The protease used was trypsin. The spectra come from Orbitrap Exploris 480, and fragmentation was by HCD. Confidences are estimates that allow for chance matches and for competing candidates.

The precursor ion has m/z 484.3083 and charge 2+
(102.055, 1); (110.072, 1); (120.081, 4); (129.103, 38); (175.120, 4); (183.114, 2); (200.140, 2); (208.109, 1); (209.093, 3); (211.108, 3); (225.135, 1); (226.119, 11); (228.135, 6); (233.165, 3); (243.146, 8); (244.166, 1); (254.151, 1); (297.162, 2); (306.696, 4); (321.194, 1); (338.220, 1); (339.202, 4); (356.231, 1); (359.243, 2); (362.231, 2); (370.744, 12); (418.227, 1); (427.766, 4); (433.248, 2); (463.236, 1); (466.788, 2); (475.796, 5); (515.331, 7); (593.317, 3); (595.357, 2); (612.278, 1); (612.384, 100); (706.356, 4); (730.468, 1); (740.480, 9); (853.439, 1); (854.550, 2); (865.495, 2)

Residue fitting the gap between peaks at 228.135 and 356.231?
The two peaks differ by 128.096; this matches lysine (K), residue mass 128.095.

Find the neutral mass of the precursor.
From (m/z − 1.00728) × 2 we get 966.602 Da.

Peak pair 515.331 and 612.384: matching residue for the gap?
The residue mass of proline (P) is 97.053, which matches the gap of 97.053.

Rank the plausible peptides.
  LNKPGVLAR: secure, 99%

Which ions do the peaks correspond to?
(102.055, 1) none; (110.072, 1) none; (120.081, 4) none; (129.103, 38) none; (175.120, 4) y1; (183.114, 2) none; (200.140, 2) a2; (208.109, 1) none; (209.093, 3) none; (211.108, 3) b2-NH3; (225.135, 1) none; (226.119, 11) none; (228.135, 6) b2; (233.165, 3) none; (243.146, 8) internal-NK; (244.166, 1) none; (254.151, 1) internal-PGV; (297.162, 2) none; (306.696, 4) y6^2+; (321.194, 1) none; (338.220, 1) b3-H2O; (339.202, 4) b3-NH3; (356.231, 1) b3; (359.243, 2) y3; (362.231, 2) y7-NH3^2+; (370.744, 12) y7^2+; (418.227, 1) none; (427.766, 4) y8^2+; (433.248, 2) none; (463.236, 1) none; (466.788, 2) none; (475.796, 5) parent-NH3^2+; (515.331, 7) y5; (593.317, 3) none; (595.357, 2) y6-NH3; (612.278, 1) none; (612.384, 100) y6; (706.356, 4) none; (730.468, 1) none; (740.480, 9) y7; (853.439, 1) none; (854.550, 2) none; (865.495, 2) none

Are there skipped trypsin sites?
Zero missed sites.

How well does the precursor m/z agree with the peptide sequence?
Compared with the calculated m/z (484.3060), the error amounts to +4.7 ppm.

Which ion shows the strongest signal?
For m/z 612.384, the assignment is y6: the last 6 residues (PGVLAR), charge 1+.